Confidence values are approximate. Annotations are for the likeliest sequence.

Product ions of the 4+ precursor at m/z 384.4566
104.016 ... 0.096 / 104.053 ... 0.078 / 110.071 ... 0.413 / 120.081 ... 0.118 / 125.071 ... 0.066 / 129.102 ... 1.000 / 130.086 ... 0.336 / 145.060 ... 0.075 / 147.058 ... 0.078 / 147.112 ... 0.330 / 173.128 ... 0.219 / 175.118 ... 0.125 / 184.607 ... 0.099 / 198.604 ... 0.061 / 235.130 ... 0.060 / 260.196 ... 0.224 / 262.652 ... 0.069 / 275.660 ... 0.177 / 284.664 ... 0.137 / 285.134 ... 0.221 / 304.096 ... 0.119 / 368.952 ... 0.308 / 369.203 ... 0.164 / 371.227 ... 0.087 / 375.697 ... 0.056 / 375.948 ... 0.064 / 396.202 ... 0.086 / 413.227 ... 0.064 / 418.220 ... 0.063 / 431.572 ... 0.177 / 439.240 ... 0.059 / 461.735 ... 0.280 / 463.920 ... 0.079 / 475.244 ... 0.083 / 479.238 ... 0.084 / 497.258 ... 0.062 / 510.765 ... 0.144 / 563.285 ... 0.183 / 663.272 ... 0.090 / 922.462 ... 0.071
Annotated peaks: [(147.112, "y1 +K"), (260.196, "y2 +I"), (563.285, "y4 +C(pam)E"), (418.220, "y7 2+ +GSK"), (922.462, "y8 +S"), (461.735, "y8 2+"), (413.227, "b3 +KFH"), (129.102, "y1-H2O"), (130.086, "y1-NH3"), (371.227, "y3-H2O"), (396.202, "b3-NH3"), (198.604, "b3-NH3 2+"), (110.071, "imm(H)"), (120.081, "imm(F)")]
Match: KFHTVSGSKC(pam)EIK - moderate
Precursor neutral mass: 1533.797 Da

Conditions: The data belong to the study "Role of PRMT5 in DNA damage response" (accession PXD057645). Origin (species): Homo sapiens. The peptides result from digestion with trypsin. MS/MS on Orbitrap Exploris 240, fragmentation by HCD.